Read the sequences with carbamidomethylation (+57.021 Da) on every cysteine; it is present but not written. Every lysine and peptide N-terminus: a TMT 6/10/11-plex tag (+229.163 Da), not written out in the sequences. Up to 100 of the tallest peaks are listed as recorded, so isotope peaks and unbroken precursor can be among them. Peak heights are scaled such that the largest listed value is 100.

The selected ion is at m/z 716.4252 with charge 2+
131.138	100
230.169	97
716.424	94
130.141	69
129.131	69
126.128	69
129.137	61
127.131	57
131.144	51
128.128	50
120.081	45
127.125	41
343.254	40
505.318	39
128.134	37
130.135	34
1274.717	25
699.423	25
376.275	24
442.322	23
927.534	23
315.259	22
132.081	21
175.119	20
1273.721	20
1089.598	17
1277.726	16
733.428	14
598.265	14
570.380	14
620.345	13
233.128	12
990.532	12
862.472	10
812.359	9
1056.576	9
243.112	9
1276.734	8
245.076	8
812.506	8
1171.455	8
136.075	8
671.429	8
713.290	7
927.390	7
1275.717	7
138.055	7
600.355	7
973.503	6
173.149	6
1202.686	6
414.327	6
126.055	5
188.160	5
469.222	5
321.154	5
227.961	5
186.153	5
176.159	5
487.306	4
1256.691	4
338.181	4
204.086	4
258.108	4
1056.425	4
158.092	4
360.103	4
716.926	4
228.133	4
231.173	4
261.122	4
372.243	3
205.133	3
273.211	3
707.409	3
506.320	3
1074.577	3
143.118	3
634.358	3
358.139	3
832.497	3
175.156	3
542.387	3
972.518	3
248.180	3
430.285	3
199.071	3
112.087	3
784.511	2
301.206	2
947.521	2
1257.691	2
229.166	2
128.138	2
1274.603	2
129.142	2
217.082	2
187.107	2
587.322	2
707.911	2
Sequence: LVQEIDEK
Chance of being right: 0.99
Alternative assignments: nothing close
Modified residues: only the fixed ones
Formula: C58[13C]8H112N12[15N]2O20
Monoisotopic mass: 1430.8386 Da
Precursor mass error: -1.9 ppm
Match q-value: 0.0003
Source protein: PIH1 domain-containing protein 1 (Pih1D1, Q9VK57)
Position in protein: 225-232
Measured neutral mass: 1430.836 Da
Order taken from the database: none
Matched peaks: [(131.138, "reporter"), (230.169, "intact tag"), (716.424, "parent^2"), (130.141, "reporter"), (129.131, "reporter"), (126.128, "reporter"), (129.137, "reporter"), (127.131, "reporter"), (131.144, "reporter"), (128.128, "reporter"), (127.125, "reporter"), (343.254, "b_1"), (505.318, "y_2"), (128.134, "reporter"), (130.135, "reporter"), (699.423, "b_4"), (376.275, "y_1"), (442.322, "b_2"), (927.534, "b_6"), (315.259, "a_1"), (1089.598, "y_7"), (733.428, "y_4"), (570.380, "b_3"), (620.345, "y_3"), (990.532, "y_6"), (862.472, "y_5"), (1056.576, "b_7"), (812.506, "b_5"), (671.429, "a_4"), (973.503, "y_6-NH3"), (414.327, "a_2"), (487.306, "y_2-H2O"), (716.926, "parent^2+i"), (231.173, "intact tag+i"), (506.320, "y_2+i"), (542.387, "a_3"), (972.518, "y_6-H2O"), (784.511, "a_5"), (128.138, "reporter"), (129.142, "reporter")]

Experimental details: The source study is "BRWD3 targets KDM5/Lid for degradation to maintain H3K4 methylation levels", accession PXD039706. Sample: Drosophila melanogaster. Recorded for this sample: material: embryos; time: 18-24 h after egg laying; extract: anti-HA immunoprecipitation; mixed conditions: BRWD3-HA IP and Oregon-R control IP, 3 replicates each. Enzymatic digestion was performed using trypsin. Run on Orbitrap Fusion, fragmented with HCD.